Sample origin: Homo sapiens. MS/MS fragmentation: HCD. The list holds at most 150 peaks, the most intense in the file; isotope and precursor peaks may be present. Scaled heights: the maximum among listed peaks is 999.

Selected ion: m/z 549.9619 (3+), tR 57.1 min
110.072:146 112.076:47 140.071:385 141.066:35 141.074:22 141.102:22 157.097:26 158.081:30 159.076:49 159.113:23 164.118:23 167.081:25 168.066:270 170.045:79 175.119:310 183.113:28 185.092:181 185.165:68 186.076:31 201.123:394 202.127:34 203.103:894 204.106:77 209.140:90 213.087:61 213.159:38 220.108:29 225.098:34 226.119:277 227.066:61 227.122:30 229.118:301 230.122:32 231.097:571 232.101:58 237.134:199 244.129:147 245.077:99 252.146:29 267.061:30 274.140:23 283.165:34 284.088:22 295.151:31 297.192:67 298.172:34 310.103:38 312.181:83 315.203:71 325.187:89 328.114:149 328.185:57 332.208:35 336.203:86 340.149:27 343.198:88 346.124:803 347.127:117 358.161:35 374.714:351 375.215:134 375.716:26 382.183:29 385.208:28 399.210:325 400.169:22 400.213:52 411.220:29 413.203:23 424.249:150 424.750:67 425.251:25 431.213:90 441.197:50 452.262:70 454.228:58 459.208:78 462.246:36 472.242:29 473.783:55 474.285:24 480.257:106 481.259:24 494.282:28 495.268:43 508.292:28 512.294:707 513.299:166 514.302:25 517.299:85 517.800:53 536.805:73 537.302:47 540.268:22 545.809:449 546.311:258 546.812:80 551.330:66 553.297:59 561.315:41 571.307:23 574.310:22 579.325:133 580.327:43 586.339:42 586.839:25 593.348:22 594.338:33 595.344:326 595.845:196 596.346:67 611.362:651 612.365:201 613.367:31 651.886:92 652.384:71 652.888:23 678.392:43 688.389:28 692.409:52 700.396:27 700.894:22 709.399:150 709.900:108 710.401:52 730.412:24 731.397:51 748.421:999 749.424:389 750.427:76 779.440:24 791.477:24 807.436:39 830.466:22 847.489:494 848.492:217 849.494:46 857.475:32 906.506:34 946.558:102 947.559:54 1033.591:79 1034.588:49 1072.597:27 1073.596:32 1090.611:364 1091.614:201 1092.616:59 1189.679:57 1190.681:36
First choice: TEDLVGSVVHVLSHR
Est. probability: 90%
Modified residues: none
Calculated monoisotopic mass: 1646.8740 Da
Error: -6.2 ppm
Share of listed intensity explained: 84%
Bond coverage: 13 of 14
Protein: MTOR-associated protein MEAK7 (MEAK7, Q6P9B6)
Organism: Homo sapiens
Order not shown by the fragments: T1-E2
Ions assigned: 110.07: H immonium, 157.10: int(VG), 175.12: y1, 183.11: int(LS-H2O), 185.17: int(LV-CO), 201.12: int(LS), 202.13: int(LS) isotope, 203.10: a2, 204.11: a2 isotope, 209.14: int(VH-CO), 213.09: b2-H2O, 213.16: int(LV), 225.10: int(SH), 226.12: int(VGS-H2O), 227.07: int(ED-H2O), 227.12: int(VGS-H2O) isotope, 229.12: int(DL), 230.12: int(DL) isotope, 231.10: b2, 232.10: b2 isotope, 237.13: int(VH), 244.13: int(VGS), 245.08: int(ED), 295.15: y2-NH3, 312.18: y2, 328.11: b3-H2O, 328.19: int(DLV), 336.20: int(VVH), 340.15: int(EDL-H2O), 343.20: int(VGSV), 346.12: b3, 347.13: b3 isotope, 358.16: int(EDL), 374.71: y6^2+, 375.22: y6^2+ isotope, 375.72: y6^2+ 2nd isotope, 382.18: y3-NH3, 385.21: int(DLVG), 399.21: y3, 400.21: y3 isotope, 424.25: y7^2+, 424.75: y7^2+ isotope, 425.25: y7^2+ 2nd isotope, 431.21: a4, 441.20: b4-H2O, 459.21: b4, 473.78: y8^2+, 474.29: y8^2+ isotope, 494.28: y4-H2O, 495.27: y4-NH3, 508.29: y9-H2O^2+, 512.29: y4, 513.30: y4 isotope, 514.30: y4 2nd isotope, 517.30: y9^2+, 517.80: y9^2+ isotope, 536.81: y10-H2O^2+, 537.30: y10-H2O^2+ isotope, 540.27: b5-H2O, 545.81: y10^2+, 546.31: y10^2+ isotope, 546.81: y10^2+ 2nd isotope, 586.34: y11-H2O^2+, 586.84: y11-H2O^2+ isotope, 593.35: y5-H2O, 594.34: y5-NH3, 595.34: y11^2+, 595.85: y11^2+ isotope, 596.35: y11^2+ 2nd isotope, 611.36: y5, 612.37: y5 isotope, 613.37: y5 2nd isotope, 651.89: y12^2+, 652.38: y12^2+ isotope, 652.89: y12^2+ 2nd isotope, 700.40: y13-H2O^2+, 700.89: y13-H2O^2+ isotope, 709.40: y13^2+, 709.90: y13^2+ isotope, 710.40: y13^2+ 2nd isotope, 730.41: y6-H2O, 731.40: y6-NH3, 748.42: y6, 749.42: y6 isotope, 750.43: y6 2nd isotope, 830.47: y7-NH3, 847.49: y7, 848.49: y7 isotope, 849.49: y7 2nd isotope, 946.56: y8, 947.56: y8 isotope, 1033.59: y9, 1034.59: y9 isotope, 1072.60: y10-H2O, 1073.60: y10-H2O isotope, 1090.61: y10, 1091.61: y10 isotope, 1092.62: y10 2nd isotope, 1189.68: y11, 1190.68: y11 isotope